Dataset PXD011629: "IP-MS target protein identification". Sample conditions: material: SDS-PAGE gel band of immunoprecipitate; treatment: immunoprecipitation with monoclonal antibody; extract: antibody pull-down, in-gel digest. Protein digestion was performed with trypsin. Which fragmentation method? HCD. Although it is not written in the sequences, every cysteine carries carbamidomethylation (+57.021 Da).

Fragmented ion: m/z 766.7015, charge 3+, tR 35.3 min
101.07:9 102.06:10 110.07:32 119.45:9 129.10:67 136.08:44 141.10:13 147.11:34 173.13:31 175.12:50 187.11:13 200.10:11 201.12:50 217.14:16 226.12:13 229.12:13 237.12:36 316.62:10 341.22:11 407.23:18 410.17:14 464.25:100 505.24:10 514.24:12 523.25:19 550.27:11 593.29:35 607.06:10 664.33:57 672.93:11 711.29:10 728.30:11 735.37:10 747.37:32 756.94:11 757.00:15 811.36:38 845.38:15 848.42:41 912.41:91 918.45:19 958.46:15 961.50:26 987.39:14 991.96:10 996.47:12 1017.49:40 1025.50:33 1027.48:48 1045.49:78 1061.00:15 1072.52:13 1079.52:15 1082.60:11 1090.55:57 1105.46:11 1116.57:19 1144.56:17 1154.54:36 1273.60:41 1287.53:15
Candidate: LSVSGRDENSVELTM(ox)AEGPYK
Posterior probability: 0.99
Formula: C96H156N26O37S; Mass error: -0.8 ppm; Backbone bonds with an ion: 12 of 20; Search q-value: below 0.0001; From protein: Neutral alpha-glucosidase AB (GANAB, Q14697)
Fragment annotation: 102.06 -> immonium E, 129.10 -> y1-H2O, 136.08 -> immonium Y, 147.11 -> y1, 173.13 -> a2, 187.11 -> int. SV, 201.12 -> b2, 229.12 -> int. VE, 407.23 -> y3, 464.25 -> y4, 514.24 -> b10-H2O(2+), 523.25 -> b10(2+), 593.29 -> y5, 664.33 -> y6, 735.37 -> b14-H2O(2+), 747.37 -> y7-CH4SO, 811.36 -> y7, 848.42 -> y8-CH4SO, 912.41 -> y8, 958.46 -> b9, 961.50 -> y9-CH4SO, 1017.49 -> a10, 1025.50 -> y9, 1027.48 -> b10-H2O, 1045.49 -> b10, 1090.55 -> y10-CH4SO, 1116.57 -> a11, 1144.56 -> b11, 1154.54 -> y10, 1273.60 -> b12